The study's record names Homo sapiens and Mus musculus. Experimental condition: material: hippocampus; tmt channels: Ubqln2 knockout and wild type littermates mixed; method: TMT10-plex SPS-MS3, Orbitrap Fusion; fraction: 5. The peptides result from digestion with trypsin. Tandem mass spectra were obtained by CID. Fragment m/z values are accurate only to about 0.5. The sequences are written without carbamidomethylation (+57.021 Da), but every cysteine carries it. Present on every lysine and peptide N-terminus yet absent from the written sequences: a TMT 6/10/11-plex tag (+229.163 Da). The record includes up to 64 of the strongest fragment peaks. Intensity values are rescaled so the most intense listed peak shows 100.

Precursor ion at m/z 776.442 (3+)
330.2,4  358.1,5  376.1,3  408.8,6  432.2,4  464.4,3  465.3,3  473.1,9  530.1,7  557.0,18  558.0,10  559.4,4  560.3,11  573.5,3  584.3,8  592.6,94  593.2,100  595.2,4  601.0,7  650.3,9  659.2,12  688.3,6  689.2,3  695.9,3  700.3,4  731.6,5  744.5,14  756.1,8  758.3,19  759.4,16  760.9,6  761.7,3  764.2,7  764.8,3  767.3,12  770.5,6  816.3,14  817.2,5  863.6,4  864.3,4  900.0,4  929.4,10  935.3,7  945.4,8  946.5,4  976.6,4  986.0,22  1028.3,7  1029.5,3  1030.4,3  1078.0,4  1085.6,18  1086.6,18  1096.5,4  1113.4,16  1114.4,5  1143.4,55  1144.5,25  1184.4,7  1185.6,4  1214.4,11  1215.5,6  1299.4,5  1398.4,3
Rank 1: QTAASAGLVDAPAPSAASRK 99%
Mods: only the fixed ones; Intensity explained: 48%; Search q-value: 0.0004; Species: Mus musculus; Neutral mass: 2326.304 Da
Marked peaks:
330.2,4(a1)  358.1,5(n/a)  376.1,3(y1)  408.8,6(n/a)  432.2,4(n/a)  464.4,3(n/a)  465.3,3(n/a)  473.1,9(y7 2+)  530.1,7(b3)  557.0,18(n/a)  558.0,10(n/a)  559.4,4(n/a)  560.3,11(n/a)  573.5,3(n/a)  584.3,8(n/a)  592.6,94(n/a)  593.2,100(y10 2+)  595.2,4(n/a)  601.0,7(n/a)  650.3,9(y11 2+)  659.2,12(n/a)  688.3,6(b5)  689.2,3(b5 13C)  695.9,3(n/a)  700.3,4(n/a)  731.6,5(n/a)  744.5,14(n/a)  756.1,8(n/a)  758.3,19(n/a)  759.4,16(n/a)  760.9,6(n/a)  761.7,3(n/a)  764.2,7(n/a)  764.8,3(n/a)  767.3,12(n/a)  770.5,6(n/a)  816.3,14(b7)  817.2,5(b7 13C)  863.6,4(n/a)  864.3,4(n/a)  900.0,4(n/a)  929.4,10(b8)  935.3,7(n/a)  945.4,8(y7)  946.5,4(y7 13C)  976.6,4(n/a)  986.0,22(y19 2+)  1028.3,7(b9)  1029.5,3(n/a)  1030.4,3(n/a)  1078.0,4(n/a)  1085.6,18(n/a)  1086.6,18(n/a)  1096.5,4(y9-NH3)  1113.4,16(y9)  1114.4,5(y9 13C)  1143.4,55(b10)  1144.5,25(b10 13C)  1184.4,7(y10)  1185.6,4(y10 13C)  1214.4,11(b11)  1215.5,6(b11 13C)  1299.4,5(n/a)  1398.4,3(n/a)